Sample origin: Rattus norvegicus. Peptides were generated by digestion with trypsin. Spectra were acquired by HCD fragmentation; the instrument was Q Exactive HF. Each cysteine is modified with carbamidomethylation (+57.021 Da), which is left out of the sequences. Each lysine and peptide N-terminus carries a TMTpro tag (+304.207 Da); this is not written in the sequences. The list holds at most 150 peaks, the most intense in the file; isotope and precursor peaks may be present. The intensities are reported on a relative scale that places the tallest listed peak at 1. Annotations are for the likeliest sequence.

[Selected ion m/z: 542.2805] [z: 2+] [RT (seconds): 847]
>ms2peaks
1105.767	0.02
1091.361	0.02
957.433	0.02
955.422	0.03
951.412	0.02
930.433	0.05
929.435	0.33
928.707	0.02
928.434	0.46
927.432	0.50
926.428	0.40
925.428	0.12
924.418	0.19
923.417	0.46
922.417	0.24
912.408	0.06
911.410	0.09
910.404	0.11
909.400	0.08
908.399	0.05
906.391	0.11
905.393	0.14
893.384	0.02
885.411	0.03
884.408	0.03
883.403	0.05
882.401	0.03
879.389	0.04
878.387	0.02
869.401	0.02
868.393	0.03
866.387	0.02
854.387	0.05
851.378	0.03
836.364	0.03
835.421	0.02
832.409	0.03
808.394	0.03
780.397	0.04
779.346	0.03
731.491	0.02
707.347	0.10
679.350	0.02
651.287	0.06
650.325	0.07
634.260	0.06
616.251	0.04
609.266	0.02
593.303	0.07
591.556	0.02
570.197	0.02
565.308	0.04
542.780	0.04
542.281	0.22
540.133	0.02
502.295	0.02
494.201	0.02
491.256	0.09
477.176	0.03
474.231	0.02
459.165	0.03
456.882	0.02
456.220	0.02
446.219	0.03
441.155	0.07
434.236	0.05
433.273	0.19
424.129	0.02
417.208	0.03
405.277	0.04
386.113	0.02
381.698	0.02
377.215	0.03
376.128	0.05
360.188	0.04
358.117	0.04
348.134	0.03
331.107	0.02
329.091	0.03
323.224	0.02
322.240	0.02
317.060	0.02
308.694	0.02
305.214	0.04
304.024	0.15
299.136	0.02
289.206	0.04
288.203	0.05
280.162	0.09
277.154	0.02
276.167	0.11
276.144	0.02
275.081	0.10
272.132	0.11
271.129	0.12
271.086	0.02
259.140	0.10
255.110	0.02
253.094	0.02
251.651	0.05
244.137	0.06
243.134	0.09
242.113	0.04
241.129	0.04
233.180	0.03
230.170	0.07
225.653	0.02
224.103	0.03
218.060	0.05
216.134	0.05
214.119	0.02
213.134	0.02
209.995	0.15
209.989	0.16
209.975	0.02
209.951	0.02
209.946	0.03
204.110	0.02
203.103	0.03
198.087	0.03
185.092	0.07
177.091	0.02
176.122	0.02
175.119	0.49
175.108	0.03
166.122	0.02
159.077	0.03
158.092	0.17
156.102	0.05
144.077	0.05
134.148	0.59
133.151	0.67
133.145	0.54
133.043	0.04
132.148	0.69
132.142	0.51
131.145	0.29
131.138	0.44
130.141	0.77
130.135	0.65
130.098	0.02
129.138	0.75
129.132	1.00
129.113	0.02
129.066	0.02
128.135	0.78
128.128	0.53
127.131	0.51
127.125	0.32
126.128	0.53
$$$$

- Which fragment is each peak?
  - 175.119: y1 +R
- 276.167: y2 +T
- 377.215: y3 +T
- 434.236: y4 +G
- 491.256: y5 +G
- 651.287: y6 +C
- 433.273: b1 +Q
- 593.303: b2 +C
- 650.325: b3 +G
- 707.347: b4 +G
- 808.394: b5 +T
- 158.092: y1-NH3
- 259.140: y2-NH3
- 360.188: y3-NH3
- 417.208: y4-NH3
- 474.231: y5-NH3
- 634.260: y6-NH3
- 405.277: a1
- 565.308: a2
- 679.350: a4
- 780.397: a5
- 542.281: prec++
- 275.081: int CGG
- 376.128: int CGGT
- 129.113: imm(R)
- 133.043: imm(C(cam))
- 305.214: whole tag
- 126.128: reporter
- 127.125: reporter
- 127.131: reporter
- 128.128: reporter
- 128.135: reporter
- 129.132: reporter
- 129.138: reporter
- 130.135: reporter
- 130.141: reporter
- 131.138: reporter
- 131.145: reporter
- 132.142: reporter
- 132.148: reporter
- 133.145: reporter
- 133.151: reporter
- 134.148: reporter
- 176.122: y1 isotope
- 542.780: prec++ isotope

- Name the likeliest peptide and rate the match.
  QCGGTTR
Conf.: secure

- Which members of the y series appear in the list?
  y1, y2, y3, y4, y5 and y6.

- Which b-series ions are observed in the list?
  b1, b2, b3, b4 and b5.